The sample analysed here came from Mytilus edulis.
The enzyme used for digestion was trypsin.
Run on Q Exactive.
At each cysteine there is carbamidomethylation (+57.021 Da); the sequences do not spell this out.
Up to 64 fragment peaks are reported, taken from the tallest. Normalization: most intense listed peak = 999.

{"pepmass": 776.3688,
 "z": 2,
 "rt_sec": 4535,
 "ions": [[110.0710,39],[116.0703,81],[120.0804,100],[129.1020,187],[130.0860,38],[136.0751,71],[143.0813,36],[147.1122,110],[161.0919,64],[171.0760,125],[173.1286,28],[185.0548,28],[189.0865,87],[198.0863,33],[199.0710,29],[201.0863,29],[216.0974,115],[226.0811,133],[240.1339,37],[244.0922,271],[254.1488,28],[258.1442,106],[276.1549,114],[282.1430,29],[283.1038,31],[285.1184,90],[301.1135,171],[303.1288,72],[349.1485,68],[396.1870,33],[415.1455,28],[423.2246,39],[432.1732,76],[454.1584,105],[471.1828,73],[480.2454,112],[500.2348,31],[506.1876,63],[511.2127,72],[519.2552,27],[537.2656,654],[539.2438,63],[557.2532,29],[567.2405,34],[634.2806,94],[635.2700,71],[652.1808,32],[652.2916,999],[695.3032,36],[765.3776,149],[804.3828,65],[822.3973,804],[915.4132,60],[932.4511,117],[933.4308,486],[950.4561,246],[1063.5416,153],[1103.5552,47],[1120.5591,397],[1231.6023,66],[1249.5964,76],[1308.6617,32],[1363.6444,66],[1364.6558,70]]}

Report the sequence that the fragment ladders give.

Precursor m/z 776.3688 at 2+ works out to 1550.723 Da neutral mass.

y series read C-terminus first; origin at water plus a proton (19.018):
y1 147.1122: +128.0944 = K
y2 276.1549: +129.0427 = E
y3 423.2246: +147.0697 = F
y4 480.2454: +57.0208 = G
y5 537.2656: +57.0202 = G
y6 652.2916: +115.0260 = D
y7 765.3776: +113.0860 = L/I
y8 822.3973: +57.0197 = G
y9 950.4561: +128.0588 = Q
y10 1063.5416: +113.0855 = L/I
y11 1120.5591: +57.0175 = G
y12 1249.5964: +129.0373 = E
y13 1363.6444: +114.0480 = N
Remaining mass between the last y ion and MH+: 188.09 = possibly S + T

Start at 1.007 (a proton) and follow the b series from the N-terminus:
b2 189.0865: +188.0792 = possibly G + M, or S + T
b3 303.1288: +114.0423 = N
b4 432.1732: +129.0444 = E

The steps fix <188.0792>NEGLQGLDGGFEK, where a mass stands for residues that they leave open. Each L may be isoleucine.

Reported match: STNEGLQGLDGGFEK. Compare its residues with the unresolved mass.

The gap of 188.0792 is ST, calculated 188.080.
Its calculated mass is 1550.721 Da, and the precursor gives 1550.723.

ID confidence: 99%
Marked peaks: {"120.0804": "F immonium", "129.1020": "y1-H2O", "130.0860": "y1-NH3", "147.1122": "y1", "161.0919": "a2", "171.0760": "b2-H2O", "189.0865": "b2", "198.0863": "TN-H2O internal", "216.0974": "TN internal", "226.0811": "NE-H2O internal", "244.0922": "NE internal", "258.1442": "y2-H2O", "276.1549": "y2", "283.1038": "NEG-H2O internal", "285.1184": "b3-H2O", "301.1135": "NEG internal", "303.1288": "b3", "415.1455": "b4-NH3", "423.2246": "y3", "432.1732": "b4", "471.1828": "b5-H2O", "480.2454": "y4", "519.2552": "y5-H2O", "537.2656": "y5", "634.2806": "y6-H2O", "635.2700": "y6-NH3", "652.2916": "y6", "765.3776": "y7", "804.3828": "y8-H2O", "822.3973": "y8", "932.4511": "y9-H2O", "933.4308": "y9-NH3", "950.4561": "y9", "1063.5416": "y10", "1120.5591": "y11", "1231.6023": "y12-H2O", "1249.5964": "y12", "1363.6444": "y13", "1364.6558": "y13 isotope"}